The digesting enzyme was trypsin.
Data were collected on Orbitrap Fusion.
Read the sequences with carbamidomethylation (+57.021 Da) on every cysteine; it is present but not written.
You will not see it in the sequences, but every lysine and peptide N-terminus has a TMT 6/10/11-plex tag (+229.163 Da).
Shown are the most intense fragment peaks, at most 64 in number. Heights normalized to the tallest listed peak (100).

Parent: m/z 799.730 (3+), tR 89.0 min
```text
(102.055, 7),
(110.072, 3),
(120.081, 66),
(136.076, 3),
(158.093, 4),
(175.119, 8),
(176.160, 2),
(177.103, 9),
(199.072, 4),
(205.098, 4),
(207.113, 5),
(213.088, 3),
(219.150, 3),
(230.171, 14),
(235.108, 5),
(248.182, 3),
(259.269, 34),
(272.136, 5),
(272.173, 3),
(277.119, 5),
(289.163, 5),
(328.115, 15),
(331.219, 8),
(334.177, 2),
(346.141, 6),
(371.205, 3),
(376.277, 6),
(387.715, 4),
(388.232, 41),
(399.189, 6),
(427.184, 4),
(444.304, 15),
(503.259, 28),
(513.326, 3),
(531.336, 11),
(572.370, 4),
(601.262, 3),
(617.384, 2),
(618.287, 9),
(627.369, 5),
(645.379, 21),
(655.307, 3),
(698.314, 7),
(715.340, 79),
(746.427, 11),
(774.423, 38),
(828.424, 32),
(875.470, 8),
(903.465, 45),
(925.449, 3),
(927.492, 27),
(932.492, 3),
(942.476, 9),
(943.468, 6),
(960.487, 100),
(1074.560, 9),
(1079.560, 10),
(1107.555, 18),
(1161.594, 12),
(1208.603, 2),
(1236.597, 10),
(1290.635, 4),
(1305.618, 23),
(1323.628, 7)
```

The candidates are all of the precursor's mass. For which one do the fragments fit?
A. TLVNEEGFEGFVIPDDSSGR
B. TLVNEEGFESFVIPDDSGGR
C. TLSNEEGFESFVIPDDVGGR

Choice C (TLSNEEGFESFVIPDDVGGR). How many b and y ions does each candidate match? 3 for A, 4 for B and 21 for C.

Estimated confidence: very high, 99%
Ion assignments: {"960.487": "b7+", "715.340": "y7+", "120.081": "immonium F", "903.465": "b6+", "388.232": "y4+", "774.423": "b5+", "828.424": "y8+", "503.259": "y5+", "927.492": "y9+", "1305.618": "b10-H2O+", "645.379": "b4+", "1107.555": "b8+", "328.115": "int. PDD", "444.304": "b2+", "230.171": "whole tag", "1161.594": "y11+", "531.336": "b3+", "746.427": "a5+", "1079.560": "a8+", "1236.597": "b9+", "177.103": "int. GF-CO", "1074.560": "y10+", "942.476": "b7-H2O+", "618.287": "y6+", "331.219": "b1+", "875.470": "a6+", "175.119": "y1+", "1323.628": "b10+", "698.314": "y7-NH3+", "102.055": "immonium E", "943.468": "b7-NH3+", "207.113": "int. SF-CO", "272.136": "y3-NH3+", "277.119": "int. FE", "289.163": "y3+", "235.108": "int. SF", "627.369": "b4-H2O+", "205.098": "int. GF", "427.184": "int. PDDV", "158.093": "y1-NH3+", "1290.635": "y12+", "371.205": "y4-NH3+", "513.326": "b3-H2O+", "932.492": "a7+", "213.088": "int. PD", "601.262": "y6-NH3+", "334.177": "int. SFV", "1208.603": "a9+", "617.384": "a4+"}